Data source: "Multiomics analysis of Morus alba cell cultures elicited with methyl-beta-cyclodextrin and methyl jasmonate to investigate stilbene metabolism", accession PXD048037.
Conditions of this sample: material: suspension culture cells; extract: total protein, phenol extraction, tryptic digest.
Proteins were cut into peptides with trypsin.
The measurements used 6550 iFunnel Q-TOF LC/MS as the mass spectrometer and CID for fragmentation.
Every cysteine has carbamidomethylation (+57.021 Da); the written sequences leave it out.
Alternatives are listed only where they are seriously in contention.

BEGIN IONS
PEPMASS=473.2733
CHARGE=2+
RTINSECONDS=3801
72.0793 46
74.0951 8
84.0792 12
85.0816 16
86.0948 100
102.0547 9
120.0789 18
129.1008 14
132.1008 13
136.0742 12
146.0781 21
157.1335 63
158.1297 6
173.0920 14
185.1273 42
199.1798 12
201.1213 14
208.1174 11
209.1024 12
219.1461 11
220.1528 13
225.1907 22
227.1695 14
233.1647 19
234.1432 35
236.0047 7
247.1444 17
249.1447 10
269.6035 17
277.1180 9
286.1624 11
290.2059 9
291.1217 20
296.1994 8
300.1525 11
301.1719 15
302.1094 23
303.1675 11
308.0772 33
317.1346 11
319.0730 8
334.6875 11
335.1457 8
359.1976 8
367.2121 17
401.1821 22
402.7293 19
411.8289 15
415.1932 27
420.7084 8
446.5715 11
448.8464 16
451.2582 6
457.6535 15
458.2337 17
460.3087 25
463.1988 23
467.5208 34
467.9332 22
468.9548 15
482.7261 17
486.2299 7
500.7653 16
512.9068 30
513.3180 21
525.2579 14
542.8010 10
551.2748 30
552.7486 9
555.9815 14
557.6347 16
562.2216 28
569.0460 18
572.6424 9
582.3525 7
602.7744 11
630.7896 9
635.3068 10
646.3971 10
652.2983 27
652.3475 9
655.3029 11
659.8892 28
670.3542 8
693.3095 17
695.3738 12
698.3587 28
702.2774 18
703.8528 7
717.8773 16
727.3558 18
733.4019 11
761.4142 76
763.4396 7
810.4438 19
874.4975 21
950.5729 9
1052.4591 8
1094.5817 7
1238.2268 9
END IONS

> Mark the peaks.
{"84.0792": "Imm-K-NH3", "86.0948": "Imm-L/I", "129.1008": "y1-H2O", "157.1335": "a2", "185.1273": "b2", "234.1432": "y2", "300.1525": "b3", "415.1932": "internal-LN[+0.9840]W", "458.2337": "a4", "460.3087": "y4", "486.2299": "b4", "695.3738": "b6-NH3", "761.4142": "y6", "874.4975": "y7"}

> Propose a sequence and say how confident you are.
ALN[+0.9840]WLISK 98%

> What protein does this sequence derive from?
Apoptosis-inducing factor-A-like protein (L484_012596, W9QTD4, Morus notabilis), residues 180 to 187.

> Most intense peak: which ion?
m/z 86.0948 is labelled Imm-L/I, which refers to the immonium ion of leucine or isoleucine.

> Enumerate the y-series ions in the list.
y2, y4, y6 and y7.